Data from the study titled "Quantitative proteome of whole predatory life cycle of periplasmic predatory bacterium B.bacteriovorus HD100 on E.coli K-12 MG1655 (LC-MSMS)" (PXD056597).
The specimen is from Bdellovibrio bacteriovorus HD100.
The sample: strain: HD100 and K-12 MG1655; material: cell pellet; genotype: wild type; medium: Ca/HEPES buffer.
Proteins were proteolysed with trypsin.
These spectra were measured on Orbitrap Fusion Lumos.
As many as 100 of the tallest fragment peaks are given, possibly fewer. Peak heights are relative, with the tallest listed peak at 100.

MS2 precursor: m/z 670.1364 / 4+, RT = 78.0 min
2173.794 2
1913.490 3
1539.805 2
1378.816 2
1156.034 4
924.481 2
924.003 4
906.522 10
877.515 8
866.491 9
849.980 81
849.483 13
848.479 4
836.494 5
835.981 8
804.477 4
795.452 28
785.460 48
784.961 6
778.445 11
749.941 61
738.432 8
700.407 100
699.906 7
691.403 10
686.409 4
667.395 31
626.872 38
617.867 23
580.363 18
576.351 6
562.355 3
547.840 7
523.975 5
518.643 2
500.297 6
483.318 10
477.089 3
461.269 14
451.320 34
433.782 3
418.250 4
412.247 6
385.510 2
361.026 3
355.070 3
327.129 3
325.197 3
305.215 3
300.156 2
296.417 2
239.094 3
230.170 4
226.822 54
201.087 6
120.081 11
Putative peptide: [+304.2071]-EK[+304.2071]VEGTFVAELAGASEK[+304.2071] [confident]
Formula: C101[13C]21H200N22[15N]6O37
Precursor mass error: +0.3 ppm
Share of listed intensity explained: 74%
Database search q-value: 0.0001
Source protein: Putative lipoprotein (Bd0296, Q6MR05)
Taxon: Bdellovibrio bacteriovorus
Neutral mass: 2676.516 Da
Assignments: immonium F = 120.081, AE internal = 201.087, VAE internal = 300.156, intact tag = 305.215, y3-H2O++ = 325.197, b2++ = 433.782, y1 = 451.320, b3++ = 483.318, b4++ = 547.840, y2-H2O = 562.355, b5++ = 576.351, y2 = 580.363, b6-H2O++ = 617.867, b6++ = 626.872, y3 = 667.395, b7-H2O++ = 691.403, b7++ = 700.407, y4 = 738.432, b8++ = 749.941, b9++ = 785.460, y5 = 795.452, y6-H2O = 848.479, b10++ = 849.980, y6 = 866.491, b11++ = 906.522